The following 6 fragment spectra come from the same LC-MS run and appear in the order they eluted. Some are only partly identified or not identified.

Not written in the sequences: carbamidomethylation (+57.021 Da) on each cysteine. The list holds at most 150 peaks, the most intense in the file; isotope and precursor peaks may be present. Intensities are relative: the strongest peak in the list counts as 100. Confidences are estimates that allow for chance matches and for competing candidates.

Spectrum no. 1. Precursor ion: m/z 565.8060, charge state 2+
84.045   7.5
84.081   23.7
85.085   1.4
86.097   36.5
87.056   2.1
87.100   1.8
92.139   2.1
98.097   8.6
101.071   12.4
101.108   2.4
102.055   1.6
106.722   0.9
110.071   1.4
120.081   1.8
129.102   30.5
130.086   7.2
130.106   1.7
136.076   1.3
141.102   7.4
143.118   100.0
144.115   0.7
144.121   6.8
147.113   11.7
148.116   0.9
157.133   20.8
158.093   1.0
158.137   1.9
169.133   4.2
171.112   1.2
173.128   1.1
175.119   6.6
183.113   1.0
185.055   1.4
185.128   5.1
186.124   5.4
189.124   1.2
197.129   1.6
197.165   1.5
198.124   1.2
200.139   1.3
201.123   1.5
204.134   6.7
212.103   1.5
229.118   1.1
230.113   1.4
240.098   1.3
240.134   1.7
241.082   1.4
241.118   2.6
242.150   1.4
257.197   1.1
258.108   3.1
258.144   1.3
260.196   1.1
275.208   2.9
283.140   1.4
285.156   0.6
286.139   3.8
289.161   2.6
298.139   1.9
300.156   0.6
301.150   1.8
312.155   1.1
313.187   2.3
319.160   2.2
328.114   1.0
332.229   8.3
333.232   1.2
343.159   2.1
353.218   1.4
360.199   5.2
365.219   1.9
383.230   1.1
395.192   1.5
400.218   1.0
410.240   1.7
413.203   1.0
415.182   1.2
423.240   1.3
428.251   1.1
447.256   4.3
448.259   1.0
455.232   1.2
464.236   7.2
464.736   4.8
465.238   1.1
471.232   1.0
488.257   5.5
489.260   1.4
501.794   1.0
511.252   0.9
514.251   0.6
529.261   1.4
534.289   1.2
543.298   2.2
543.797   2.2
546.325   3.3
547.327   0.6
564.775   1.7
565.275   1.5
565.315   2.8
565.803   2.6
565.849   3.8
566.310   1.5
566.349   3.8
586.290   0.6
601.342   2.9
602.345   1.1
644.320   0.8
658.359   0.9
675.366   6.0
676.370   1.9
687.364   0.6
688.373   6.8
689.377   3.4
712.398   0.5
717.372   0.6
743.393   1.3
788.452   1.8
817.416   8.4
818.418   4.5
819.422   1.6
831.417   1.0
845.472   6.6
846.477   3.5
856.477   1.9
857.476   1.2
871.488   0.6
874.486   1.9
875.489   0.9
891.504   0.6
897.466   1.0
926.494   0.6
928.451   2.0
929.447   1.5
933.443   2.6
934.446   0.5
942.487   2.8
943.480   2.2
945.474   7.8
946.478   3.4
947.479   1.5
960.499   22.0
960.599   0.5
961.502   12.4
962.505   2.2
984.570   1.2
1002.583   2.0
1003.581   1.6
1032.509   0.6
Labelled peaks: y1 +R = 175.119; y2 +N = 289.161; y3 +A = 360.199; y4 +Q = 488.257; y5 +L = 601.342; y6 +S = 688.373; y7 +E = 817.416; y8 +Q = 945.474; b2 +AI = 185.128; b3 +Q = 313.187; b5 +ES = 529.261; y1-NH3 = 158.093; y4-NH3 = 471.232; y8-NH3 = 928.451; y8-H2O²⁺ = 464.236; b5-H2O = 511.252; a2 = 157.133; SLQA internal = 400.218; imm E-H2O = 84.045; imm L/I = 86.097; imm N = 87.056; imm Q = 101.071; imm E = 102.055; imm L/I isotope = 87.100; a2 isotope = 158.137; y8-H2O²⁺ isotope = 464.736; y8-H2O²⁺ 2nd isotope = 465.238; y4 isotope = 489.260; y5 isotope = 602.345; y6 isotope = 689.377; y7 isotope = 818.418; y7 2nd isotope = 819.422; y8-NH3 isotope = 929.447; y8 isotope = 946.478; y8 2nd isotope = 947.479
Possible peptides: {"AIQESLQANR isolated at M+1": 0.99}
Modified residues: none
Calculated monoisotopic mass: 1128.5887 Da
Bond coverage: 8 of 9
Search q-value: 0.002
Source protein: Homoserine dehydrogenase (hom, L7VKY5)

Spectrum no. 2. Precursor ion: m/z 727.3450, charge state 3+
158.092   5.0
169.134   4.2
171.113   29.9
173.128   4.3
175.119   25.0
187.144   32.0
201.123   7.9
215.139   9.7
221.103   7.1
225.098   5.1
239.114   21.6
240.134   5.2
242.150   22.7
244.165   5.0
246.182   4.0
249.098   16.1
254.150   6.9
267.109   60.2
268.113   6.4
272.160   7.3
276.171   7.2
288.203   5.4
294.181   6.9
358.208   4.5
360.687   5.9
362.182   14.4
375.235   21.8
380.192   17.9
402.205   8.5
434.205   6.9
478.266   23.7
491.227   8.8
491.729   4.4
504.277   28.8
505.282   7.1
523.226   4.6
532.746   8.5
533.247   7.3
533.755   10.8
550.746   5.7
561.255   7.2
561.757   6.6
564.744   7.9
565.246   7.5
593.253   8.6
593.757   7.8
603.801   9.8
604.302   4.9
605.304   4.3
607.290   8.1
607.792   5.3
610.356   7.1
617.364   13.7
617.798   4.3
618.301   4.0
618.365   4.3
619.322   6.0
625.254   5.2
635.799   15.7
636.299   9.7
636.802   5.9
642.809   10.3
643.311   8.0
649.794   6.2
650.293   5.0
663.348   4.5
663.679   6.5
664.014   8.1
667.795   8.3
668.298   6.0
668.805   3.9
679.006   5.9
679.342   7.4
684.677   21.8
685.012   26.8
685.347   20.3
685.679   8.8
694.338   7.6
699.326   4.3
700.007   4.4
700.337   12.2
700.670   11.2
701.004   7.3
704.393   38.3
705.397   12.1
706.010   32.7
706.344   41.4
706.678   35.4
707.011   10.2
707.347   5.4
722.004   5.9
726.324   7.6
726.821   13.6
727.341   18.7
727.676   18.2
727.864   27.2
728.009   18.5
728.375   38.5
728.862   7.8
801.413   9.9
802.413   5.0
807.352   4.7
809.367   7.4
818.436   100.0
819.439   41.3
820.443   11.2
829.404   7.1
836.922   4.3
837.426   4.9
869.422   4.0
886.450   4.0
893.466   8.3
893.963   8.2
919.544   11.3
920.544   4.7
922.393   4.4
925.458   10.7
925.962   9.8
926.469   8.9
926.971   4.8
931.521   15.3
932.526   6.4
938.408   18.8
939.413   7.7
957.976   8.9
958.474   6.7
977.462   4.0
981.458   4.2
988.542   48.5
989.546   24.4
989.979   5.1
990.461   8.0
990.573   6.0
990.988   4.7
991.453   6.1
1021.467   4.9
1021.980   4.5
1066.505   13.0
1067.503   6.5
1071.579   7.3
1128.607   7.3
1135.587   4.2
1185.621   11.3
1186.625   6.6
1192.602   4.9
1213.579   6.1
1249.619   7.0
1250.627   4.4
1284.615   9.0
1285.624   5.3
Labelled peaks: y1 +R = 175.119; y2 +L = 288.203; y3 +S = 375.235; y4 +E = 504.277; y5 +I = 617.364; y6 +S = 704.393; y7 +N = 818.436; y8 +I = 931.521; y9 +G = 988.542; y10 +M(+15.99) = 1135.587; y11 +G = 1192.602; y12 +G = 1249.619; b2 +HE = 267.109; b3 +I = 380.192; b9²⁺ = 523.226; b11²⁺ +M(+15.99)G = 625.254; y1-NH3 = 158.092; y3-NH3 = 358.208; y7-NH3 = 801.413; y10-CH4SO = 1071.579; y11-CH4SO = 1128.607; y12-CH4SO = 1185.621; b2-H2O = 249.098; b3-H2O = 362.182; b5-H2O = 619.322; b17-NH3²⁺ = 938.408; a2 = 239.114; parent-CH4SO³⁺ = 706.010; parent³⁺ = 727.341; GI internal = 171.113; SI-CO internal = 173.128; SI internal = 201.123; b2 isotope = 268.113; y4 isotope = 505.282; y5 isotope = 618.365; y6 isotope = 705.397; parent-CH4SO³⁺ isotope = 706.344; parent-CH4SO³⁺ 2nd isotope = 706.678; parent-CH4SO³⁺ 3rd isotope = 707.011; parent³⁺ isotope = 727.676; parent³⁺ 2nd isotope = 728.009; y7-NH3 isotope = 802.413; y7 isotope = 819.439; y7 2nd isotope = 820.443; y8 isotope = 932.526; y9 isotope = 989.546; y12-CH4SO isotope = 1186.625; y12 isotope = 1250.627
Possible peptides: {"HEIKEMM(+31.99)GGM(+15.99)GINSIESLR": 0.50, "HEIKEM(+31.99)MGGM(+15.99)GINSIESLR": 0.40}
Source protein: glutamate synthase (NADPH) (Cthe_0198, A3DBW0)

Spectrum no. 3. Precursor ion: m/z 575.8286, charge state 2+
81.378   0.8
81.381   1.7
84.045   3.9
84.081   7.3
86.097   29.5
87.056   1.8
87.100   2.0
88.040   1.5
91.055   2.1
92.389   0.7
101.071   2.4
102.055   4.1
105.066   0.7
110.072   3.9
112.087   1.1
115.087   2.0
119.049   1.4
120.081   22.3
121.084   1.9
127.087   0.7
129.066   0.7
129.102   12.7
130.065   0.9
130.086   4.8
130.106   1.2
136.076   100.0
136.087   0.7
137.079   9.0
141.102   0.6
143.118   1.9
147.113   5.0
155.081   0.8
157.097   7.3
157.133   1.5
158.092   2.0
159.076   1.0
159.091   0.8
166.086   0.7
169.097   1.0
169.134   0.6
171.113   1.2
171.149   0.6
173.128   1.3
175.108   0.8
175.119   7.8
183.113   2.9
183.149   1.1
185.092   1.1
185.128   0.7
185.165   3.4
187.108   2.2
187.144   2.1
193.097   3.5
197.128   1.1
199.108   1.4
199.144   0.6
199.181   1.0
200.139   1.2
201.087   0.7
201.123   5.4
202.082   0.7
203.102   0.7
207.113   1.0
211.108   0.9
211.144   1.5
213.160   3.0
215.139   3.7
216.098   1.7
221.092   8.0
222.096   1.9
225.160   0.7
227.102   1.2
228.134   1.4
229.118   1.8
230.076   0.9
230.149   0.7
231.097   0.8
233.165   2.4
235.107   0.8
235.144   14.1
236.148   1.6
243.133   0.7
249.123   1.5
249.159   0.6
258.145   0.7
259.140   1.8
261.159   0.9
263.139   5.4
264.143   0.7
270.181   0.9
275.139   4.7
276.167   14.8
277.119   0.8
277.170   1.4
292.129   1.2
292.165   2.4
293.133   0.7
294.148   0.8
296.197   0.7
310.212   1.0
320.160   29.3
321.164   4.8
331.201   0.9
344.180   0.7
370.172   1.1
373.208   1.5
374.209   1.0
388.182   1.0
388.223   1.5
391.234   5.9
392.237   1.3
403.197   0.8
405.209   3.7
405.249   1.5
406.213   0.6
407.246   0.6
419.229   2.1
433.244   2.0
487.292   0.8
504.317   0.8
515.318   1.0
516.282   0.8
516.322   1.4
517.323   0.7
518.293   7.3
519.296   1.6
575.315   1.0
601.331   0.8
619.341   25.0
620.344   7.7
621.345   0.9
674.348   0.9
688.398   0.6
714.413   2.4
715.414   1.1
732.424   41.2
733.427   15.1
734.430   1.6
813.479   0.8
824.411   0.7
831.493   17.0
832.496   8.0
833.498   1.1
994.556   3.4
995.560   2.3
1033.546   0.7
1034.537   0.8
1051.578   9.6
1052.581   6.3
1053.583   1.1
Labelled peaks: y1 +R = 175.119; y2 +T = 276.167; y3 +Q(+0.98) = 405.209; y4 +L = 518.293; y5 +T = 619.341; y6 +L = 732.424; y7 +V = 831.493; y8 +Y = 994.556; y9 +G = 1051.578; b2 +VG = 157.097; b3 +Y = 320.160; b4 +V = 419.229; y1-NH3 = 158.092; y2-NH3 = 259.140; y3-NH3 = 388.182; y5-H2O = 601.331; y6-H2O = 714.413; y7-H2O = 813.479; y7-H2O²⁺ = 407.246; a2 = 129.102; a3 = 292.165; a4 = 391.234; VL-CO internal = 185.165; LT-CO internal = 187.144; GY-CO internal = 193.097; LT-H2O internal = 197.128; Q(+0.98)T-CO internal = 203.102; VL internal = 213.160; LT internal = 215.139; GY internal = 221.092; Q(+0.98)T internal = 231.097; YV-CO internal = 235.144; LQ(+0.98) internal = 243.133; YV internal = 263.139; TLQ(+0.98) internal = 344.180; GYVL internal = 433.244; imm L/I = 86.097; imm R-NH3 = 112.087; imm Y = 136.076; imm L/I isotope = 87.100; a2 isotope = 130.106; imm Y isotope = 137.079; GY internal isotope = 222.096; YV-CO internal isotope = 236.148; YV internal isotope = 264.143; y2 isotope = 277.170; b3 isotope = 321.164; a4 isotope = 392.237; y3 isotope = 406.213; y4 isotope = 519.296; y5 isotope = 620.344; y5 2nd isotope = 621.345; y6-H2O isotope = 715.414; y6 isotope = 733.427; y6 2nd isotope = 734.430; y7 isotope = 832.496; y7 2nd isotope = 833.498; y8 isotope = 995.560; y9 isotope = 1052.581; y9 2nd isotope = 1053.583
Possible peptides: {"VGYVLTLQ(+0.98)TR": 0.99}
Modified residues: deamidation on Q8
Calculated monoisotopic mass: 1149.6394 Da
Bond coverage: 9 of 9
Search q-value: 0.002
Source protein: Probable glycine dehydrogenase (decarboxylating) subunit 1 (gcvPA, B5Y9D4)

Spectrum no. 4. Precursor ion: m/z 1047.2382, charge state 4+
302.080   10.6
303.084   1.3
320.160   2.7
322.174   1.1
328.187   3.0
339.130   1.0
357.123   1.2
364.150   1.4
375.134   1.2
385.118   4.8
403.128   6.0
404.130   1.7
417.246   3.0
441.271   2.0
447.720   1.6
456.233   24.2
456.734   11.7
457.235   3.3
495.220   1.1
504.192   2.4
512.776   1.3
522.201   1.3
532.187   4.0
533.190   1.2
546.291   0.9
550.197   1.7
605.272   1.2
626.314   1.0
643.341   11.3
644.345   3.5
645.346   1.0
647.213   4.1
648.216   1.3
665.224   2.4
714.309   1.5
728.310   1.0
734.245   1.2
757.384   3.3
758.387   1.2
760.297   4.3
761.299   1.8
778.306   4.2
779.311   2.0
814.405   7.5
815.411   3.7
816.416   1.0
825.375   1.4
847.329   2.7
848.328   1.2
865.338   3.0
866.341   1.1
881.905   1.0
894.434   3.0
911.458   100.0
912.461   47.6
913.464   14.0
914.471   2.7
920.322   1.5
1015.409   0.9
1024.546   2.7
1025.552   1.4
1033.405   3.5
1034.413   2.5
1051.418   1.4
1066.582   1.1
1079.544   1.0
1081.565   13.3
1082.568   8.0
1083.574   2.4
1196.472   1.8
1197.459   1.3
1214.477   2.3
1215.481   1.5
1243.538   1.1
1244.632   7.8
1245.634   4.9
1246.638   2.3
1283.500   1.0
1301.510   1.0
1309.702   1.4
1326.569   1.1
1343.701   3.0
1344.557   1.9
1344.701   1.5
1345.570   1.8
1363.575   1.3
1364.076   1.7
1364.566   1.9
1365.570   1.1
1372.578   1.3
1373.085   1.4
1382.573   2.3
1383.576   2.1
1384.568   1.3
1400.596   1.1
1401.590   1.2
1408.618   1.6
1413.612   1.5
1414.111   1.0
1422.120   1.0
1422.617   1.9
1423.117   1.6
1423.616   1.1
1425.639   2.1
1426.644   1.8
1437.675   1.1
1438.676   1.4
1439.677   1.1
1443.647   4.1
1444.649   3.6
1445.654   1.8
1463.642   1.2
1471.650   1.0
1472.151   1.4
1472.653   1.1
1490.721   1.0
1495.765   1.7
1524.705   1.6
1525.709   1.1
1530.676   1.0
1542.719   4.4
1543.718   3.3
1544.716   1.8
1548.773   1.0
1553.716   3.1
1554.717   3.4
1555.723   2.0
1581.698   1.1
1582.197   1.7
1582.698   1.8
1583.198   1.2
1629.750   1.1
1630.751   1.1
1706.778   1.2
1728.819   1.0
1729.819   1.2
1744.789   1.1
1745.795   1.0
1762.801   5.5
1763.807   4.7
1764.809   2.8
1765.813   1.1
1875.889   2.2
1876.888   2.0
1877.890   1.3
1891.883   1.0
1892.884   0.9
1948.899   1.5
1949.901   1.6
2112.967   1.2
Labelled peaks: y3 +LER = 417.246; y4 +E = 546.291; y5 +P = 643.341; y5²⁺ = 322.174; y6 +N = 757.384; y7 +G = 814.405; y8 +P = 911.458; y8²⁺ = 456.233; y9 +I = 1024.546; y9²⁺ = 512.776; y10 +G = 1081.565; y11 +Y = 1244.632; y12 +V = 1343.701; b3 +N(-17.03)GM(+15.99) = 302.080; b4 +T = 403.128; b5 +F = 550.197; b6 +D = 665.224; b7 +L = 778.306; b8 +S = 865.338; b9 +W = 1051.418; b10 +Y = 1214.477; b11 +S = 1301.510; b12 +V = 1400.596; b23²⁺ = 1372.578; b24²⁺ +V = 1422.120; b25²⁺ +V = 1471.650; b27²⁺ +YG = 1581.698; y5-NH3 = 626.314; y8-NH3 = 894.434; y8-NH3²⁺ = 447.720; b4-CH4SO = 339.130; b4-H2O = 385.118; b5-H2O = 532.187; b6-H2O = 647.213; b7-CH4SO = 714.309; b7-H2O = 760.297; b8-H2O = 847.329; b9-H2O = 1033.405; b10-H2O = 1196.472; b10-NH3 = 1197.459; b11-H2O = 1283.500; b12-H2O = 1382.573; b23-H2O²⁺ = 1363.575; b24-NH3²⁺ = 1413.612; a4 = 375.134; a5 = 522.201; VYG internal = 320.160; TFD internal = 364.150; PGNPE internal = 495.220; PKEEED internal = 728.310; b3 isotope = 303.084; b4 isotope = 404.130; y8²⁺ isotope = 456.734; y8²⁺ 2nd isotope = 457.235; b5-H2O isotope = 533.190; y5 isotope = 644.345; y5 2nd isotope = 645.346; b6-H2O isotope = 648.216; y6 isotope = 758.387; b7-H2O isotope = 761.299; b7 isotope = 779.311; y7 isotope = 815.411; y7 2nd isotope = 816.416; b8-H2O isotope = 848.328; b8 isotope = 866.341; y8 isotope = 912.461; y8 2nd isotope = 913.464; y8 3rd isotope = 914.471; y9 isotope = 1025.552; b9-H2O isotope = 1034.413; y10 isotope = 1082.568; y10 2nd isotope = 1083.574; b10 isotope = 1215.481; y11 isotope = 1245.634; y11 2nd isotope = 1246.638; y12 isotope = 1344.701; b23-H2O²⁺ isotope = 1364.076; b23-H2O²⁺ 2nd isotope = 1364.566; b23²⁺ isotope = 1373.085; b12-H2O isotope = 1383.576; b12-H2O 2nd isotope = 1384.568; b12 isotope = 1401.590; b24-NH3²⁺ isotope = 1414.111; b24²⁺ isotope = 1422.617; b24²⁺ 2nd isotope = 1423.117; b24²⁺ 3rd isotope = 1423.616; b25²⁺ isotope = 1472.151; b25²⁺ 2nd isotope = 1472.653; b27²⁺ isotope = 1582.197; b27²⁺ 2nd isotope = 1582.698; b27²⁺ 3rd isotope = 1583.198
Possible peptides: {"N(-17.03)GM(+15.99)TFDLSWYSVPKEEEDKEEETVVYGIPGNPELER": 0.70}

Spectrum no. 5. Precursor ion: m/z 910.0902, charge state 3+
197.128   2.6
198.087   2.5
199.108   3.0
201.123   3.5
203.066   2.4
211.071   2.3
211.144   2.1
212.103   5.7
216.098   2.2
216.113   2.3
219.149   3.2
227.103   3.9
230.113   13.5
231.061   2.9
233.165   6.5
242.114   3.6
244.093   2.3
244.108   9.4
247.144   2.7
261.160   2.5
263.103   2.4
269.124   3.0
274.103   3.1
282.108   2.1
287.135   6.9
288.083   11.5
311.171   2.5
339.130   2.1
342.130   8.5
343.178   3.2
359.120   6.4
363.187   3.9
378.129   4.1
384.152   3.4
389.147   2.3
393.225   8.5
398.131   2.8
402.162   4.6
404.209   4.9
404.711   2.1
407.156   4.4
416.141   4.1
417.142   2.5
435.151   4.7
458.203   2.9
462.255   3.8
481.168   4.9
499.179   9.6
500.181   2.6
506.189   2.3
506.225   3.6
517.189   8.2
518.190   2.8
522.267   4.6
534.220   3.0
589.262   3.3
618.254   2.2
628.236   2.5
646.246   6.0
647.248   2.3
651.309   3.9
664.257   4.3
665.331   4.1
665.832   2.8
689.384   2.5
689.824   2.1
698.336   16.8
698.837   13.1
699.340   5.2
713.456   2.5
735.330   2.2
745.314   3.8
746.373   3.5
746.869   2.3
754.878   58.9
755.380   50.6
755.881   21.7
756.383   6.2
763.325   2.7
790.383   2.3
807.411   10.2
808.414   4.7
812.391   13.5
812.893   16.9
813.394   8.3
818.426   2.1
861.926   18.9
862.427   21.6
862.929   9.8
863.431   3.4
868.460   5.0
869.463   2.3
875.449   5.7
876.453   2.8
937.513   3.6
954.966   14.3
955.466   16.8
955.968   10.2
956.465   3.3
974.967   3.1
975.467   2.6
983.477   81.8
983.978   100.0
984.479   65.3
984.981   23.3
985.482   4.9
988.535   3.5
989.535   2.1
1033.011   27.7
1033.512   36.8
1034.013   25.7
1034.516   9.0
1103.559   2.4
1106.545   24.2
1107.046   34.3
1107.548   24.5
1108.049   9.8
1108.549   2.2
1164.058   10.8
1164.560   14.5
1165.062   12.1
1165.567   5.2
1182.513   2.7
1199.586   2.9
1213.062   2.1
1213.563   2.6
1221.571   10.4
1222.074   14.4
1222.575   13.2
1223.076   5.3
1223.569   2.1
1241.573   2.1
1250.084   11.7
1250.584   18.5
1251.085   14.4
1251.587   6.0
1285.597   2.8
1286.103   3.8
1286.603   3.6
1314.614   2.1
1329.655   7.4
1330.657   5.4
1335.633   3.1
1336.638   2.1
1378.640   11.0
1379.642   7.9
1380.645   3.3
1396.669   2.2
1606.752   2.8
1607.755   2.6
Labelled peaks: y3 +FAR = 393.225; y4 +E = 522.267; y5 +E = 651.309; y6 +R = 807.411; y6²⁺ = 404.209; y11²⁺ = 698.336; y12²⁺ +L = 754.878; y13²⁺ +D = 812.391; y14²⁺ +V = 861.926; y15²⁺ +W = 954.966; y16²⁺ +G = 983.477; y17²⁺ +V = 1033.011; y18²⁺ +F = 1106.545; y19²⁺ +D = 1164.058; y20²⁺ +N(+0.98) = 1221.571; y21²⁺ +G = 1250.084; y22²⁺ +A = 1285.597; b3 +TGA = 230.113; b4 +G = 287.135; b5 +N(+0.98) = 402.162; b6 +D = 517.189; b7 +F = 664.257; b8 +V = 763.325; y6-NH3 = 790.383; y9-NH3 = 1182.513; y11-NH3 = 1378.640; y11-NH3²⁺ = 689.824; y13-NH3 = 1606.752; y16-NH3²⁺ = 974.967; y20-NH3²⁺ = 1213.062; y21-NH3²⁺ = 1241.573; b3-H2O = 212.103; b4-H2O = 269.124; b5-H2O = 384.152; b6-H2O = 499.179; b7-H2O = 646.246; b8-H2O = 745.314; a8 = 735.330; PV internal = 197.128; N(+0.98)D-CO internal = 203.066; LP internal = 211.144; GW-CO internal = 216.113; FV-CO internal = 219.149; N(+0.98)D internal = 231.061; AGN(+0.98) internal = 244.093; GW internal = 244.108; FV internal = 247.144; DF internal = 263.103; GN(+0.98)D internal = 288.083; PVN internal = 311.171; VGW internal = 343.178; AGN(+0.98)D internal = 359.120; N(+0.98)DF internal = 378.129; GN(+0.98)DF internal = 435.151; GWVD internal = 458.203; PVNYD internal = 589.262; y6²⁺ isotope = 404.711; b6-H2O isotope = 500.181; b6 isotope = 518.190; b7-H2O isotope = 647.248; y11²⁺ isotope = 698.837; y11²⁺ 2nd isotope = 699.340; y12²⁺ isotope = 755.380; y12²⁺ 2nd isotope = 755.881; y12²⁺ 3rd isotope = 756.383; y6 isotope = 808.414; y13²⁺ isotope = 812.893; y13²⁺ 2nd isotope = 813.394; y14²⁺ isotope = 862.427; y14²⁺ 2nd isotope = 862.929; y14²⁺ 3rd isotope = 863.431; y15²⁺ isotope = 955.466; y15²⁺ 2nd isotope = 955.968; y15²⁺ 3rd isotope = 956.465; y16-NH3²⁺ isotope = 975.467; y16²⁺ isotope = 983.978; y16²⁺ 2nd isotope = 984.479; y16²⁺ 3rd isotope = 984.981; y17²⁺ isotope = 1033.512; y17²⁺ 2nd isotope = 1034.013; y17²⁺ 3rd isotope = 1034.516; y18²⁺ isotope = 1107.046; y18²⁺ 2nd isotope = 1107.548; y18²⁺ 3rd isotope = 1108.049; y19²⁺ isotope = 1164.560; y19²⁺ 2nd isotope = 1165.062; y19²⁺ 3rd isotope = 1165.567; y20-NH3²⁺ isotope = 1213.563; y20²⁺ isotope = 1222.074; y20²⁺ 2nd isotope = 1222.575; y20²⁺ 3rd isotope = 1223.076; y21²⁺ isotope = 1250.584; y21²⁺ 2nd isotope = 1251.085; y21²⁺ 3rd isotope = 1251.587; y22²⁺ isotope = 1286.103; y22²⁺ 2nd isotope = 1286.603; y11-NH3 isotope = 1379.642; y11-NH3 2nd isotope = 1380.645; y13-NH3 isotope = 1607.755
Possible peptides: {"TGAGN(+0.98)DFVGWVDLPVNYDREEFAR": 0.99}
Modified residues: deamidation on N5
Calculated monoisotopic mass: 2727.2565 Da
Bond coverage: 16 of 23
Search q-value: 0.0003
Source protein: Glucose-6-phosphate isomerase (pgi, A3DBX9)

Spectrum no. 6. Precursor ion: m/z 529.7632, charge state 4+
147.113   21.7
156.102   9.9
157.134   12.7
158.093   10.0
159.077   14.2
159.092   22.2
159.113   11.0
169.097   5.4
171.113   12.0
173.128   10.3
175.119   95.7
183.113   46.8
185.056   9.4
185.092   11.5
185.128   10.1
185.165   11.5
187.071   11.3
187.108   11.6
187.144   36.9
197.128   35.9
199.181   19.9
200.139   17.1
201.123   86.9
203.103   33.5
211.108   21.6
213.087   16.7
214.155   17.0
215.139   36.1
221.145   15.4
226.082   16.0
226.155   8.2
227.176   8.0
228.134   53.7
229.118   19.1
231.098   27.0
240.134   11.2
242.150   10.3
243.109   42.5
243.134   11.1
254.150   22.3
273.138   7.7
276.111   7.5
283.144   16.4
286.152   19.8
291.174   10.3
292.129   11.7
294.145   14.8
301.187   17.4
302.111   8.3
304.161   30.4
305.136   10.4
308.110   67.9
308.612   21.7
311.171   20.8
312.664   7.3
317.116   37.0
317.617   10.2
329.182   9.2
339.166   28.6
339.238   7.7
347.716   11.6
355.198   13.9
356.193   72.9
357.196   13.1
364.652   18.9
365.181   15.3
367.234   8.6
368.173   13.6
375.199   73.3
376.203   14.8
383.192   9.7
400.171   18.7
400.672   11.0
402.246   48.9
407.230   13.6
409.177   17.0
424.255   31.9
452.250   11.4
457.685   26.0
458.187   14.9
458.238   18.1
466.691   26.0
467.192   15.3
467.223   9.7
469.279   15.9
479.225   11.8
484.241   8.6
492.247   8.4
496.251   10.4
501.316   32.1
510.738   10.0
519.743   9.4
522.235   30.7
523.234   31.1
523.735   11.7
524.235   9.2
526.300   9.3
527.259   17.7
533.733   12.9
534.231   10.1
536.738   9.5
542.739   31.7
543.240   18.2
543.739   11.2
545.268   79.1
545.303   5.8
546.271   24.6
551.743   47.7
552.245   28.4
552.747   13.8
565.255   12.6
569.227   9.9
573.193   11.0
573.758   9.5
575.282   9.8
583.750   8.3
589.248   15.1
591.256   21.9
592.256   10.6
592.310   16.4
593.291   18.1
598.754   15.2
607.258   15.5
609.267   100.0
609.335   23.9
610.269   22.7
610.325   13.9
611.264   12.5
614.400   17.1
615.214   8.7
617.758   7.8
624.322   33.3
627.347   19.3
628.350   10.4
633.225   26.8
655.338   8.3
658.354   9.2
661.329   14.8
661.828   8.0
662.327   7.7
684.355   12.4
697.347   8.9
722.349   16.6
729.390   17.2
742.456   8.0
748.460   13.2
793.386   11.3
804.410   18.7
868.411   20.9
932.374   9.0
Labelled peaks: y1 +R = 175.119; y2 +E = 304.161; y3 +A = 375.199; y4 +M(+15.99) = 522.235; y5 +S = 609.267; y5²⁺ = 305.136; y6 +I = 722.349; y7 +A = 793.386; y8 +D(+23.96) = 932.374; y8²⁺ = 466.691; y9²⁺ +L = 523.234; y10²⁺ +T = 573.758; b2 +LN = 228.134; b3 +Q = 356.193; b4 +I = 469.279; b5 +G = 526.300; b6 +T = 627.347; y1-NH3 = 158.093; y2-H2O = 286.152; y4-CH4SO = 458.238; y5-CH4SO = 545.268; y5-H2O = 591.256; y5-CH4SO²⁺ = 273.138; y6-CH4SO = 658.354; y7-CH4SO = 729.390; y8-H2O²⁺ = 457.685; b2-NH3 = 211.108; b3-NH3 = 339.166; b4-NH3 = 452.250; b6-H2O = 609.335; b6-NH3 = 610.325; a2 = 200.139; b3 isotope = 357.196; y3 isotope = 376.203; y8-H2O²⁺ isotope = 458.187; y8²⁺ isotope = 467.192; y9²⁺ isotope = 523.735; y9²⁺ 2nd isotope = 524.235; y5-CH4SO isotope = 546.271; y5-H2O isotope = 592.256; y5 isotope = 610.269; b6 isotope = 628.350
Possible peptides: {"LNQIGTLTETLDAISM(+15.99)AER with an aluminium ion in place of three protons (+23.958 Da); the site is not settled": 0.90}
Source protein: Enolase (eno, F4LQU7)

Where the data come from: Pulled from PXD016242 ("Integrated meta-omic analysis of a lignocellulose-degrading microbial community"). Sample details: organism: SEM1b microbial consortium (Ruminiclostridium thermocellum, Coprothermobacter proteolyticus, Methanothermobacter thermautotrophicus and others); material: cells from culture; medium: spruce cellulose medium; time: 23 h. Digestion: trypsin. How were the spectra acquired? On Q Exactive, using HCD.